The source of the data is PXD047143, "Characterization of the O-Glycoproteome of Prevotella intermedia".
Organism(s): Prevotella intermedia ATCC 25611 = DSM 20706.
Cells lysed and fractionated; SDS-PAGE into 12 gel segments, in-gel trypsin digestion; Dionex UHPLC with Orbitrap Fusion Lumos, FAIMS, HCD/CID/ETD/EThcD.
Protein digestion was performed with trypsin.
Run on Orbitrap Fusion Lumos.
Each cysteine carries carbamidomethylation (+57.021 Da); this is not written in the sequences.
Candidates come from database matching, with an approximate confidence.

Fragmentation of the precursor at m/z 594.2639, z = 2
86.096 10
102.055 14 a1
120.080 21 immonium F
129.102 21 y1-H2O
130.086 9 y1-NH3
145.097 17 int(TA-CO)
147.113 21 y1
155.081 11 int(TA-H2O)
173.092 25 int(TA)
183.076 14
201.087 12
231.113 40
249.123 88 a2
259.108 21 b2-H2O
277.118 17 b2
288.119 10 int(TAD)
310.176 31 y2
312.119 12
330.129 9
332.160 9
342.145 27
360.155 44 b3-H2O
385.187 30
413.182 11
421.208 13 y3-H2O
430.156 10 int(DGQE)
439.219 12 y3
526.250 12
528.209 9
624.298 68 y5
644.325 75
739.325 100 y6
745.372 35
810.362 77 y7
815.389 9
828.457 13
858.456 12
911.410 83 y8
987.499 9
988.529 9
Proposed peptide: EFTADGQEYK
Posterior probability: 99%
Runners-up: nothing close
Mods: none | Formula: C52H74N12O20 | Precursor mass error: -0.8 ppm | Share of listed intensity explained: 67% | Bond coverage: 7 of 9 | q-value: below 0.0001 | From protein: Threonine--tRNA ligase (thrS, A0A0S3UHV0) | Position in protein: 149-158 | Taxon: Prevotella intermedia | Neutral mass: 1186.513 Da | Order not shown by the fragments: E1-F2, G6-Q7